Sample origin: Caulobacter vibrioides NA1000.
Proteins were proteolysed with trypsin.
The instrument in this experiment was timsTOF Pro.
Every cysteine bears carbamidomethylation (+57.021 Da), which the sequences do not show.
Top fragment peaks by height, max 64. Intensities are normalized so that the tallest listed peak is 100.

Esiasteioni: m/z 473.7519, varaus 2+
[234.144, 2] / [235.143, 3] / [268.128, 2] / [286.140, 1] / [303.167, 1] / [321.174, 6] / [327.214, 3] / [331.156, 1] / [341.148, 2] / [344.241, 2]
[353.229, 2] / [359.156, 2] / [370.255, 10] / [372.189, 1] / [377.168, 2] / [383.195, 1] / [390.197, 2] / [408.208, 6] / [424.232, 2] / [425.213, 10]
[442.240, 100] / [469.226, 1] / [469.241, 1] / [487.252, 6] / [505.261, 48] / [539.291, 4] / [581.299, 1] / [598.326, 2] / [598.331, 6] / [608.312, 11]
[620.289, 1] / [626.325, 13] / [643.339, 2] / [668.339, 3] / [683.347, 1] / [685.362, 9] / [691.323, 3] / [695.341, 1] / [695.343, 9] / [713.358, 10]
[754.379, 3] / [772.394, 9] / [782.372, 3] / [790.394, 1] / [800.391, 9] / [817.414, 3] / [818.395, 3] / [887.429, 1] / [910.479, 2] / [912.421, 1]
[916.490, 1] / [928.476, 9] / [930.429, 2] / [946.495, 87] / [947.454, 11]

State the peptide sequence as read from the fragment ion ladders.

A precursor at m/z 473.7519 with charge 2+ means a neutral mass of 945.489 Da.

With water plus a proton (19.018) as the starting point, the y ladder from the C-terminus reads:
y2 234.144: +215.126 = a gap that fits K + S (order open)
y3 321.174: +87.030 = S
y4 408.208: +87.034 = S
y5 505.261: +97.053 = P
y6 620.289: +115.028 = D
y7 691.323: +71.034 = A
y8 790.394: +99.071 = V
Beyond the last y ion, up to the whole peptide (MH+): 156.10 = R

b series | from N-terminus | start H+ (1.007):
b ion 327.214: +326.207 = a gap (residues unknown)
b ion 442.240: +115.026 = D
b ion 539.291: +97.051 = P
b ion 626.325: +87.034 = S
b ion 713.358: +87.033 = S
b ion 800.391: +87.033 = S
From: last b ion; to: whole peptide (MH+ - H2O); difference: 128.09 = K

The assignment is RVADPSSSK, and calculation gives its mass as 945.488 Da.

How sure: 0.99
Fragment ions:
234.144  y2
286.140  VAD internal
303.167  y3-H2O
321.174  y3
327.214  b3
359.156  PSSS internal
383.195  VADP internal
390.197  y4-H2O
408.208  y4
424.232  b4-H2O
425.213  b4-NH3
442.240  b4
487.252  y5-H2O
505.261  y5
539.291  b5
598.331  a6
608.312  b6-H2O
620.289  y6
626.325  b6
685.362  a7
691.323  y7
695.343  b7-H2O
713.358  b7
772.394  a8
782.372  b8-H2O
790.394  y8
800.391  b8
946.495  p